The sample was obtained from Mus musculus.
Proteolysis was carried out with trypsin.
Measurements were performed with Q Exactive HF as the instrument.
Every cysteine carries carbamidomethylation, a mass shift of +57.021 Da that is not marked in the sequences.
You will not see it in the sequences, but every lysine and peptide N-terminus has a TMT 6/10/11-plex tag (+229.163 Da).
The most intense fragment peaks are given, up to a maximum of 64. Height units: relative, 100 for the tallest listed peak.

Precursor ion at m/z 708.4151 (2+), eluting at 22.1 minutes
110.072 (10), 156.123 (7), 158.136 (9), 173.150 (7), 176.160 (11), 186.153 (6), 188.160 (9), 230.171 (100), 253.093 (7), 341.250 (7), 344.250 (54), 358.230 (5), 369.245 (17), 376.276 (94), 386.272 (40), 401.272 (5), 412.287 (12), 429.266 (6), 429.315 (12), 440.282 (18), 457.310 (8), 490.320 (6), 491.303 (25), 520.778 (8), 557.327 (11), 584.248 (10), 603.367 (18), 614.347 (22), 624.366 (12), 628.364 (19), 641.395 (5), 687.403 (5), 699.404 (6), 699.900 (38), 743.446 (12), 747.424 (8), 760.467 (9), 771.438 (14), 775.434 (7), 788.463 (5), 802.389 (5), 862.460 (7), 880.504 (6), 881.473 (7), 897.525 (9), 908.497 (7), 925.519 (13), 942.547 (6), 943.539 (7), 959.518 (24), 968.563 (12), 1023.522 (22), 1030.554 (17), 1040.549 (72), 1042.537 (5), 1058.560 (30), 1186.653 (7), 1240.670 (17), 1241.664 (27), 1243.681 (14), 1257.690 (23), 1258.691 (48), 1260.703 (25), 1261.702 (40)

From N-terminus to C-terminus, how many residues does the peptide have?
It contains 8 residues.

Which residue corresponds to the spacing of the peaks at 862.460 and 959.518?
Delta = 97.058; match: proline (P) (residue mass 97.053).

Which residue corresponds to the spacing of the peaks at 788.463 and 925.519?
Gap 137.056: histidine (H), residue mass 137.059.

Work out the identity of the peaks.
376.276 y_1; 491.303 y_2; 628.364 y_3; 775.434 y_4; 862.460 y_5; 959.518 y_6; 1030.554 y_7; 386.272 b_1; 457.310 b_2; 641.395 b_4; 788.463 b_5; 925.519 b_6; 1040.549 b_7; 520.778 b_7 2+; 440.282 b_2-NH3; 624.366 b_4-NH3; 771.438 b_5-NH3; 908.497 b_6-NH3; 1023.522 b_7-NH3; 429.315 a_2; 760.467 a_5; 897.525 a_6; 699.404 prec-H2O 2+; 699.900 prec-NH3 2+; 253.093 internal-HD; 584.248 internal-PSFHD; 110.072 imm(H); 230.171 cleaved tag

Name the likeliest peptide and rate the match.
1) RAPSFHDK | 99%

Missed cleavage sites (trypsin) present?
Count: 1. Location: after R1.

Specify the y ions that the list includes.
y1, y2, y3, y4, y5, y6 and y7.

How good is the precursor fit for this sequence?
Theory gives m/z 708.4116; the error is then +4.9 ppm.

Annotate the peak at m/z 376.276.
Ion: y_1. m/z: 376.276. Corresponds to the last residue (K), charge 1+.